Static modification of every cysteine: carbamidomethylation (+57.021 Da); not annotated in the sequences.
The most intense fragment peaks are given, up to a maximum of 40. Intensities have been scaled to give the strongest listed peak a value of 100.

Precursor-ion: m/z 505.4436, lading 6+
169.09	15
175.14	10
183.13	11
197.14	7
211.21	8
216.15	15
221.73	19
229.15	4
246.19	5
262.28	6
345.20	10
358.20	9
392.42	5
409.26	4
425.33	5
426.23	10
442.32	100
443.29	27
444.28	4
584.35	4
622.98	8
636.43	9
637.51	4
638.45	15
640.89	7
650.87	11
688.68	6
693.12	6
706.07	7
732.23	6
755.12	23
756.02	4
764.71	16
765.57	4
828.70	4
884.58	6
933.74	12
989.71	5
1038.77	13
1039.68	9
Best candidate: SKPIPIM[Oxidation]PAS[Phospho]PQKGHAVNLLDVPVPVAR
Estimated confidence: very strong
Not ruled out: n/a
Modified residues: oxidation on M7 and phosphorylation on S10
Chemical formula: C133H224N37O39PS
Error: +1.3 ppm
Intensity explained: 60%
Bond coverage: 10 of 27
Taxon: Homo sapiens
Precursor neutral mass: 3026.618 Da
Order taken from the database: S1-K2, P3-I4, P5-I6, P8-N18, L19-V22, P23-V24
Peak labels: y_1 (175.14), y_2 (246.19), y_3 (345.20), y_4 (442.32), y_4²⁺ (221.73), y_6 (638.45), b_2 (216.15), b_4 (426.23), b_6 (636.43), b_7²⁺ (392.42), b_18³⁺ (650.87), y_2-NH3 (229.15), y_4-NH3 (425.33), b_4-NH3 (409.26), b_21³⁺ or b_14²⁺ (764.71), y_4 isotope (443.29), b_6 isotope (637.51)

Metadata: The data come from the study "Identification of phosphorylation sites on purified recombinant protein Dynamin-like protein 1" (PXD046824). Species of origin: Homo sapiens. Experimental condition: material: purified recombinant Drp1 protein; extract: in-gel trypsin digest. Instrument for these spectra: Orbitrap Fusion. Fragments were measured at unit resolution, so match them within 0.5 m/z.